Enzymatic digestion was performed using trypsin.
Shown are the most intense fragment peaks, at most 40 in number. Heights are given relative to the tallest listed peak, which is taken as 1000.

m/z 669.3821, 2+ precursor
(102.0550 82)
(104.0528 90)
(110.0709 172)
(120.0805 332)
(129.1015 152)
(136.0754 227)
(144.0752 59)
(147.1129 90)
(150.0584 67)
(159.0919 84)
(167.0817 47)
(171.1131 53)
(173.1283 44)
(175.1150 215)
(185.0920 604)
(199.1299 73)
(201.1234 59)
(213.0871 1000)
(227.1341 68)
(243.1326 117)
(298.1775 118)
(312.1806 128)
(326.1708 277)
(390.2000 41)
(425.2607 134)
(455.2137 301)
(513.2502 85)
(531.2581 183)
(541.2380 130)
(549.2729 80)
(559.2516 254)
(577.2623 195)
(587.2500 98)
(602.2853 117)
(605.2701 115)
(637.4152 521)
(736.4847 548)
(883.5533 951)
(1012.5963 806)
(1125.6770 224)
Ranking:
1. (+26)-DALEFVVLLHR (0.85)
Mods: an acetaldehyde adduct on the N-terminus
Monoisotopic mass: 1336.7503 Da
Explained intensity: 72%
Backbone bonds with an ion: 7 of 10
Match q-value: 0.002
Matched peaks:
  213.0871 b2
  883.5533 y7
  1012.5963 y8
  185.0920 a2
  736.4847 y6
  637.4152 y5
  120.0805 imm. F
  455.2137 b4
  326.1708 b3
  1125.6770 y9
  110.0709 imm. H
  425.2607 y3
  312.1806 y2
  298.1775 a3
  243.1326 int. LE
  602.2853 b5
  102.0550 imm. E
  390.2000 int. LEF